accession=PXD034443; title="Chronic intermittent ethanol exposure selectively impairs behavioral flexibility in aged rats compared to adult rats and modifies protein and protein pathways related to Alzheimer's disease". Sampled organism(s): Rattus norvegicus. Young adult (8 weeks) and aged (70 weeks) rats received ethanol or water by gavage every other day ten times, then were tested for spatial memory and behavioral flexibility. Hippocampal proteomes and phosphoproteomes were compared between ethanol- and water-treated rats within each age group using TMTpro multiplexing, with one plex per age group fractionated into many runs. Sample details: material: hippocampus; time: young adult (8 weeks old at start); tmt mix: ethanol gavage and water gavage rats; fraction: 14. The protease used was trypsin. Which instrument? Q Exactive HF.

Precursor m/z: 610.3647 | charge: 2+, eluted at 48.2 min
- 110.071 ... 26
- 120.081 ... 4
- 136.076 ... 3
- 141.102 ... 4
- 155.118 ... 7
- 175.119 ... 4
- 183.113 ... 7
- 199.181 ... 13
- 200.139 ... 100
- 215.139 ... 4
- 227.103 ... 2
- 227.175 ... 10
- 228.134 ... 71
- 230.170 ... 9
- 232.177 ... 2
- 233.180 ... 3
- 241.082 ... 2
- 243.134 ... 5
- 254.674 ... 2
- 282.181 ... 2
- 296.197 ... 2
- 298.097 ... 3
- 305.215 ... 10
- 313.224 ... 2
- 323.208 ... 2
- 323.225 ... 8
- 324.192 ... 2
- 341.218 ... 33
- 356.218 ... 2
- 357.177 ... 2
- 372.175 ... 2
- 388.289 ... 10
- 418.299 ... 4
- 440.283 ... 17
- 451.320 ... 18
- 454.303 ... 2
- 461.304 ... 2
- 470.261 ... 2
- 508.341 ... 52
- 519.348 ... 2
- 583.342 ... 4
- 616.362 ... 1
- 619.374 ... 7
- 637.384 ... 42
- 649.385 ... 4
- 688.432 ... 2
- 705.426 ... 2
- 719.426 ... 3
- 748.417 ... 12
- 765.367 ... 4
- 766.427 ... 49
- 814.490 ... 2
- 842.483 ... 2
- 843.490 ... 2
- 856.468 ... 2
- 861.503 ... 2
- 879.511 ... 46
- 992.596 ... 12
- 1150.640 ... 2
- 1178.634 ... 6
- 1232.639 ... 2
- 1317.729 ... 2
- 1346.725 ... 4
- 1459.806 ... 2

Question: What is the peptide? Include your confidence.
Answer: NIILEEGK(tmtpro) (confidence 0.99)

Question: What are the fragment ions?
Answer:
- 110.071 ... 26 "?"
- 120.081 ... 4 "?"
- 136.076 ... 3 "?"
- 141.102 ... 4 "?"
- 155.118 ... 7 "?"
- 175.119 ... 4 "?"
- 183.113 ... 7 "?"
- 199.181 ... 13 "int(II-CO)"
- 200.139 ... 100 "a2"
- 215.139 ... 4 "int(LE-CO)"
- 227.103 ... 2 "?"
- 227.175 ... 10 "int(II)"
- 228.134 ... 71 "b2"
- 230.170 ... 9 "?"
- 232.177 ... 2 "?"
- 233.180 ... 3 "?"
- 241.082 ... 2 "?"
- 243.134 ... 5 "int(LE)"
- 254.674 ... 2 "?"
- 282.181 ... 2 "?"
- 296.197 ... 2 "?"
- 298.097 ... 3 "?"
- 305.215 ... 10 "tag ion"
- 313.224 ... 2 "a3"
- 323.208 ... 2 "b3-H2O"
- 323.225 ... 8 "?"
- 324.192 ... 2 "b3-NH3"
- 341.218 ... 33 "b3"
- 356.218 ... 2 "int(ILE)"
- 357.177 ... 2 "?"
- 372.175 ... 2 "int(LEE)"
- 388.289 ... 10 "?"
- 418.299 ... 4 "?"
- 440.283 ... 17 "?"
- 451.320 ... 18 "y1"
- 454.303 ... 2 "b4"
- 461.304 ... 2 "?"
- 470.261 ... 2 "?"
- 508.341 ... 52 "y2"
- 519.348 ... 2 "?"
- 583.342 ... 4 "b5"
- 616.362 ... 1 "?"
- 619.374 ... 7 "y3-H2O"
- 637.384 ... 42 "y3"
- 649.385 ... 4 "?"
- 688.432 ... 2 "?"
- 705.426 ... 2 "?"
- 719.426 ... 3 "?"
- 748.417 ... 12 "y4-H2O"
- 765.367 ... 4 "?"
- 766.427 ... 49 "y4"
- 814.490 ... 2 "?"
- 842.483 ... 2 "?"
- 843.490 ... 2 "?"
- 856.468 ... 2 "?"
- 861.503 ... 2 "y5-H2O"
- 879.511 ... 46 "y5"
- 992.596 ... 12 "y6"
- 1150.640 ... 2 "?"
- 1178.634 ... 6 "?"
- 1232.639 ... 2 "?"
- 1317.729 ... 2 "?"
- 1346.725 ... 4 "?"
- 1459.806 ... 2 "?"

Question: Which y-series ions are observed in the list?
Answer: y1, y2, y3, y4, y5 and y6.

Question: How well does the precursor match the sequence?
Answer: Against the calculated m/z of 610.3645, the error is +0.3 ppm.

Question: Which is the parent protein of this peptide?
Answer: Cofilin-1 (Cfl1, P45592), residues 46 to 53 (not unique: other genes encoding it, 1).

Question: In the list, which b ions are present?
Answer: b2, b3, b4 and b5.